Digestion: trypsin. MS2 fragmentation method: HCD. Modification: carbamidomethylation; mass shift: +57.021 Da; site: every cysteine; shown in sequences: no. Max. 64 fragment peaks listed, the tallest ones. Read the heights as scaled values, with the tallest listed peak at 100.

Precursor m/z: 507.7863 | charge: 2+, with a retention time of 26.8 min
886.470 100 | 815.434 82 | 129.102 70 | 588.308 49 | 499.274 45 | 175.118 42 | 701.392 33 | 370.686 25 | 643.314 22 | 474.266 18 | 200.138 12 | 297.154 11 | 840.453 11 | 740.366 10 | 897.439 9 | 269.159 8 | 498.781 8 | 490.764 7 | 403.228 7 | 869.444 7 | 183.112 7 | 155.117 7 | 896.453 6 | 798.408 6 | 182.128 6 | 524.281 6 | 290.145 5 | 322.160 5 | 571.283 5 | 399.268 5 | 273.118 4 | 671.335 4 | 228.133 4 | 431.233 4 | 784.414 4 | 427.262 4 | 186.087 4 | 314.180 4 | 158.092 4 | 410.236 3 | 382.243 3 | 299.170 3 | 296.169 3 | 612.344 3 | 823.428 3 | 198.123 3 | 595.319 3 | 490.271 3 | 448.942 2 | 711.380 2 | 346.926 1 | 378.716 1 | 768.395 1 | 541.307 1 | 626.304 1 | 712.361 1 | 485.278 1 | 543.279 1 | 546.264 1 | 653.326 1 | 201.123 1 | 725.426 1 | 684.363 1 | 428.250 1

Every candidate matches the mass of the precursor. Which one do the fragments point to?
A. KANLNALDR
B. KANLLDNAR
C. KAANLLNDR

Best fit: A
Matched fragment ions of the b and y series: 15 for A, 9 for B and 7 for C.

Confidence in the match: near certain, 99%
Peak labels: 158.092 -> y1-NH3 | 175.118 -> y1 | 182.128 -> b2-H2O | 183.112 -> b2-NH3 | 186.087 -> int AN | 200.138 -> b2 | 228.133 -> int NL | 273.118 -> y2-NH3 | 290.145 -> y2 | 296.169 -> b3-H2O | 297.154 -> b3-NH3 | 299.170 -> int ANL | 314.180 -> b3 | 399.268 -> a4 | 403.228 -> y3 | 410.236 -> b4-NH3 | 427.262 -> b4 | 474.266 -> y4 | 498.781 -> precursor-H2O²⁺ | 499.274 -> precursor-NH3²⁺ | 524.281 -> b5-NH3 | 541.307 -> b5 | 571.283 -> y5-NH3 | 588.308 -> y5 | 595.319 -> b6-NH3 | 612.344 -> b6 | 684.363 -> y6-NH3 | 701.392 -> y6 | 725.426 -> b7 | 798.408 -> y7-NH3 | 815.434 -> y7 | 823.428 -> b8-NH3 | 840.453 -> b8 | 869.444 -> y8-NH3 | 886.470 -> y8